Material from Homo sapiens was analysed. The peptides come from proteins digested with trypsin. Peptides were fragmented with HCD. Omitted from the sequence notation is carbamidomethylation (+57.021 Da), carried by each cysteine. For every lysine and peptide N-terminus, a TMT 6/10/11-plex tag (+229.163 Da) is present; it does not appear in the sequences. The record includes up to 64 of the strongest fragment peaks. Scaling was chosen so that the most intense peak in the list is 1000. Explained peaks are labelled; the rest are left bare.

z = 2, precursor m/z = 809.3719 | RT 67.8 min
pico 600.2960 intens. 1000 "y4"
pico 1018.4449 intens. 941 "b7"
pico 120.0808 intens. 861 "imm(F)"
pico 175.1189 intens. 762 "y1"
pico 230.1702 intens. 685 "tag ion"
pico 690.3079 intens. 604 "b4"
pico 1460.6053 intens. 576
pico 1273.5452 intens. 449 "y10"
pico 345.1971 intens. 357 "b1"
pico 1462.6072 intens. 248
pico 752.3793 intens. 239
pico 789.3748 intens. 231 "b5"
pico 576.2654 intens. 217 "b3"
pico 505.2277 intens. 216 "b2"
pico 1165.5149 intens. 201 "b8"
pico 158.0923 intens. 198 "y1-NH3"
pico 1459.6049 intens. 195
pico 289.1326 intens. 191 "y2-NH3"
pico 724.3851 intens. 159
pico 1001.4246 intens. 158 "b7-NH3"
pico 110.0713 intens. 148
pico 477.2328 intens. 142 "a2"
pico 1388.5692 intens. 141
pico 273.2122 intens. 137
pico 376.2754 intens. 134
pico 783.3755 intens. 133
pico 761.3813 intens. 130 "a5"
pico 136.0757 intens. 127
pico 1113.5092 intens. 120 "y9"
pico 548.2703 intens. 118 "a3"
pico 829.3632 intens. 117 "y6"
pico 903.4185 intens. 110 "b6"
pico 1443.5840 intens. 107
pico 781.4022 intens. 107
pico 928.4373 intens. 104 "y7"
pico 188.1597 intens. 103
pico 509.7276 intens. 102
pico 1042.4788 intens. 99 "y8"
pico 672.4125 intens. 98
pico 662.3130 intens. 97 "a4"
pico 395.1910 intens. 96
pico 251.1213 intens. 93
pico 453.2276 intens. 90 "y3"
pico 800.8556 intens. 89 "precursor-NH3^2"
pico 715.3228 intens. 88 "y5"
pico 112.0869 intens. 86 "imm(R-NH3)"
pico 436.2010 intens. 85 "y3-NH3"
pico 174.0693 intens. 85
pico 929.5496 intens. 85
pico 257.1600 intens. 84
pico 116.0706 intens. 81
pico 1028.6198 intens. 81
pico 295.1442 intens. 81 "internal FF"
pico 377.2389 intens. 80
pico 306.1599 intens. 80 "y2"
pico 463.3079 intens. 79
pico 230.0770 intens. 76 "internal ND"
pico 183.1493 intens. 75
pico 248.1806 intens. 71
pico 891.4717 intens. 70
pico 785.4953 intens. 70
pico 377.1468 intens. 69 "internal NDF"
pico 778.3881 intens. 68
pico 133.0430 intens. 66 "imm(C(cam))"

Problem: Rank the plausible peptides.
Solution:
1) DCANVNDFFMR: 99%